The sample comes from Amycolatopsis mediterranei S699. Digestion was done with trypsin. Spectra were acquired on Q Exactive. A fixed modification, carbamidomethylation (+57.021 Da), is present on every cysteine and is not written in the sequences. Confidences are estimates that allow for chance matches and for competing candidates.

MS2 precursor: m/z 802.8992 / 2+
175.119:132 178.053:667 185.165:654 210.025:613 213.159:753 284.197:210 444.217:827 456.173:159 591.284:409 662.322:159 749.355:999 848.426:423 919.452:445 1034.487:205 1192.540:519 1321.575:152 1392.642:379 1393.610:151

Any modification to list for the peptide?
No, nothing to report.

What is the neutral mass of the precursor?
That works out to 1603.784 Da: (m/z − 1.00728) × 2.

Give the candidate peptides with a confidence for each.
LVAEGTDAVSAFPGDR, 0.99

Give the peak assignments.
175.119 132 y1
178.053 667 ?
185.165 654 a2
210.025 613 ?
213.159 753 b2
284.197 210 b3
444.217 827 y4
456.173 159 ?
591.284 409 y5
662.322 159 y6
749.355 999 y7
848.426 423 y8
919.452 445 y9
1034.487 205 y10
1192.540 519 y12
1321.575 152 ?
1392.642 379 y14
1393.610 151 ?